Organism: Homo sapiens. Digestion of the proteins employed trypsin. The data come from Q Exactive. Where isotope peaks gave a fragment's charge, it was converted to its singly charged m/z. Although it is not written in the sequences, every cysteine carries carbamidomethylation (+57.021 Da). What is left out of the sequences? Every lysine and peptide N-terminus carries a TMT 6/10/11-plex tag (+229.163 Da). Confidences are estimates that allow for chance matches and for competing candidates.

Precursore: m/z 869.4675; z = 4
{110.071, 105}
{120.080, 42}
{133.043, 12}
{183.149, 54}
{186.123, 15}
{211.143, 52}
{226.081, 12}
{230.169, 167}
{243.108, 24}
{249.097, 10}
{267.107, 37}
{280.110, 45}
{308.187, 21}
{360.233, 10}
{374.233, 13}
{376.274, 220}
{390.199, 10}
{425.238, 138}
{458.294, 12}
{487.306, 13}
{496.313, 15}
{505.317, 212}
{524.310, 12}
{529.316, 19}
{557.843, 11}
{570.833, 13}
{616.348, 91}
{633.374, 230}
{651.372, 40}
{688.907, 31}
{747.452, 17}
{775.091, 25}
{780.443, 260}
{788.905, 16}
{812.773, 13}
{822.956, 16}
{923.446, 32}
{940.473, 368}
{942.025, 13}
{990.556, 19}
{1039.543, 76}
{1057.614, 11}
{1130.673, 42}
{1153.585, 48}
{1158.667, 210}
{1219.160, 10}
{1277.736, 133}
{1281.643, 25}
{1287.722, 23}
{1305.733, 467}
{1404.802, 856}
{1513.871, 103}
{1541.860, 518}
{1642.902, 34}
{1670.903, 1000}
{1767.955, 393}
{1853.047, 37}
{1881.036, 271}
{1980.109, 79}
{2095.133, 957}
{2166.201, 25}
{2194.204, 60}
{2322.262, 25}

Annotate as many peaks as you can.
110.071 immonium H, 120.080 immonium F, 133.043 immonium C(cam), 183.149 int PL-CO, 211.143 int PL, 230.169 cleaved tag, 243.108 int QN, 249.097 int HE-H2O, 267.107 int HE, 308.187 y3-H2O 2+, 374.233 b2 2+, 376.274 y1, 390.199 b1, 425.238 int PLVD, 487.306 y2-H2O, 505.317 y2, 529.316 b5 2+, 570.833 b6-H2O 2+, 616.348 y3-NH3, 633.374 y3, 747.452 b2, 780.443 y4, 788.905 y11-H2O 2+, 812.773 b17 3+, 923.446 y5-NH3, 940.473 y5, 990.556 b13 2+, 1039.543 y6, 1057.614 b5, 1130.673 a6, 1153.585 y7, 1158.667 b6, 1277.736 a7, 1281.643 y8, 1287.722 b7-H2O, 1305.733 b7, 1404.802 b8, 1513.871 a9, 1541.860 b9, 1642.902 a10, 1670.903 b10, 1767.955 b11, 1853.047 a12, 1881.036 b12, 1980.109 b13, 2095.133 b14, 2166.201 a15, 2194.204 b15, 2322.262 b16

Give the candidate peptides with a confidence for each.
CKPVNTFVHEPLVDVQNVCFQEK
Estimated confidence: 99%

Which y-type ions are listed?
y1, y2, y3, y4, y5, y6, y7 and y8.

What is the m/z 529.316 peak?
m/z 529.316 is labelled b5 2+, which refers to the first 5 residues (CKPVN), charge 2+.

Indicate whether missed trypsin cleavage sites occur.
Missed sites: 0.

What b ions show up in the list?
b1, b2, b5, b6, b7, b8, b9, b10, b11, b12, b13, b14, b15, b16 and b17.